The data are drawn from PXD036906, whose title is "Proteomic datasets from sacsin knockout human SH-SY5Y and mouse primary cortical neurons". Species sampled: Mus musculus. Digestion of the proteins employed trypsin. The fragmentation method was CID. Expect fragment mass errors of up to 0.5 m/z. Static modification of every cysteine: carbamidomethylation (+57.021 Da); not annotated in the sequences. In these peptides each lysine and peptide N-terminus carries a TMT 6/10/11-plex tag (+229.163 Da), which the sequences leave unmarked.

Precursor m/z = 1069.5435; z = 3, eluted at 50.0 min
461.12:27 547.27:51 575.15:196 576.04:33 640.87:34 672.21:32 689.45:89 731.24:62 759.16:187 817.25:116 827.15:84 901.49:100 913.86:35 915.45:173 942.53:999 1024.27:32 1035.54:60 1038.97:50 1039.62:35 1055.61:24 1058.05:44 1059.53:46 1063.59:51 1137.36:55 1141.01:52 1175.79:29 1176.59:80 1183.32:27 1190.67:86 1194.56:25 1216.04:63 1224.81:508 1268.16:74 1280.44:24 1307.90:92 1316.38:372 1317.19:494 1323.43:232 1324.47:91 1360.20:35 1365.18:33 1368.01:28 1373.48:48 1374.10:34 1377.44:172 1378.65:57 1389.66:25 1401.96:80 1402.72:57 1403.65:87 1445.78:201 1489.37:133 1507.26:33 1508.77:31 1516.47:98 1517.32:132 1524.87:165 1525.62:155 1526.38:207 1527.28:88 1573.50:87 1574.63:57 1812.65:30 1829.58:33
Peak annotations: 827.15 y9 | 1183.32 y12 +PCV | 1280.44 y13 +P | 1377.44 y14 +P | 689.45 y14²⁺ | 1573.50 y16 +PV | 913.86 y18²⁺ +PR | 942.53 y19²⁺ +G | 1035.54 y21²⁺ +GE | 1175.79 y24²⁺ +PAL | 1224.81 y25²⁺ +P | 1268.16 y26²⁺ +S | 1316.38 y27²⁺ +P | 1373.48 y28²⁺ +N | 1401.96 y29²⁺ +G | 1445.78 y30²⁺ +S | 461.12 b3 +SSG | 575.15 b4 +N | 672.21 b5 +P | 759.16 b6 +S | 1024.27 b9 +PPA | 1137.36 b10 +L | 1194.56 b11 +G | 1323.43 b12 +E | 817.25 b15²⁺ +GPR | 915.45 b17²⁺ +PV | 1141.01 b21²⁺ | 1190.67 b22²⁺ +V | 1368.01 b27²⁺ | 1403.65 b28²⁺ +A | 1516.47 b30²⁺ +PE | 731.24 a6 | 1307.90 y27-NH3²⁺ or y27-H2O²⁺ | 576.04 b4 13C | 1324.47 b12 13C | 1574.63 y16 13C
Plausible peptides:
1. SSGNPSPPALGEGPRPVPPPCVPSGGGAPER [almost certain, 99%]
Elemental formula: C135[13C]4H221N40[15N]O44S
Calculated mass: 3205.6141 Da
Precursor mass error: -1.7 ppm
Intensity explained: 67%
Backbone bonds with an ion: 21 of 30
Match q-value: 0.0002
Protein match: Tetratricopeptide repeat protein 9A (Ttc9, Q3V038)
Protein positions: 10-40
Protein's organism: Mus musculus